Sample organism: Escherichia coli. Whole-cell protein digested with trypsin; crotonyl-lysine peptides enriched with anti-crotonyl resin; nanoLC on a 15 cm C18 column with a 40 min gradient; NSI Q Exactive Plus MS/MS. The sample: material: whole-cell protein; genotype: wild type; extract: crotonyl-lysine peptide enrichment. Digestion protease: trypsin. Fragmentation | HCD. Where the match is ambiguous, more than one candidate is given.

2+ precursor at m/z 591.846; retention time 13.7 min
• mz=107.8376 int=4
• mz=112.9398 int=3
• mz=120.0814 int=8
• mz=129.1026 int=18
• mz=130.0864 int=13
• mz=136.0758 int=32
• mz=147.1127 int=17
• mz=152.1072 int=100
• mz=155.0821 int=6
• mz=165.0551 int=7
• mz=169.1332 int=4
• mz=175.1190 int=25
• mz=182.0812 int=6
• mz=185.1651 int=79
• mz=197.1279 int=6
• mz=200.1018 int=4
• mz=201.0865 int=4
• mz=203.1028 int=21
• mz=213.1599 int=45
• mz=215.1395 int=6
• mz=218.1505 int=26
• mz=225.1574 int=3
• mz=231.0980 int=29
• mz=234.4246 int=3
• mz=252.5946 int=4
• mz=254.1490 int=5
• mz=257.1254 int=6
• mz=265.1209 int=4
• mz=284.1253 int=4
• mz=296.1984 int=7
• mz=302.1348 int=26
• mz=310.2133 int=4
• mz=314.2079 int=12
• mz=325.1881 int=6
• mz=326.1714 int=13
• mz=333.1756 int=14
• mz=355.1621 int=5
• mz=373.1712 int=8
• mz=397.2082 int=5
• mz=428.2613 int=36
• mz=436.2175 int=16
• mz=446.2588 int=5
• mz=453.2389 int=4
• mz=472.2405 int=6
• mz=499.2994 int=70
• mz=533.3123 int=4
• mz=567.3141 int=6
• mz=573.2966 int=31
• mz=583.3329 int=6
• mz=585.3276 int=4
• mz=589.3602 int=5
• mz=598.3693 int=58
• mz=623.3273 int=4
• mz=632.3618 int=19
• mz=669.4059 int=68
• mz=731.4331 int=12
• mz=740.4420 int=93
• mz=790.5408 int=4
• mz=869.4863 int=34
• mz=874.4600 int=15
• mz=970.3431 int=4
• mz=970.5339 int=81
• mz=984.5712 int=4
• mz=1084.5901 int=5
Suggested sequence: VLTEAAVAGK[+68.0262]R - confident
Modifications: crotonylation on K10 | Molecular formula: C52H91N15O16 | Theoretical neutral mass: 1181.6768 Da | Share of listed intensity explained: 63% | Protein match: DNA-directed RNA polymerase subunit beta' (rpoC, P0A8T8) | Location: 1331-1341 | Species: Escherichia coli | Precursor neutral mass: 1181.677 Da
Fragment ions: 175.1190 y1 +R | 428.2613 y3 +GK[+68.0262] | 499.2994 y4 +A | 598.3693 y5 +V | 669.4059 y6 +A | 740.4420 y7 +A | 869.4863 y8 +E | 970.5339 y9 +T | 213.1599 b2 +VL | 314.2079 b3 +T | 585.3276 b6 +EAA | 533.3123 y10-H2O++ | 296.1984 b3-H2O | 567.3141 b6-H2O | 185.1651 a2 | 583.3329 prec-NH3++ | 197.1279 int(LT-H2O) | 201.0865 int(EA) | 203.1028 int(TE-CO) | 215.1395 int(LT) | 231.0980 int(TE) | 254.1490 int(GK[+68.0262]) | 284.1253 int(TEA-H2O) | 302.1348 int(TEA) | 325.1881 int(AGK[+68.0262]) | 373.1712 int(TEAA)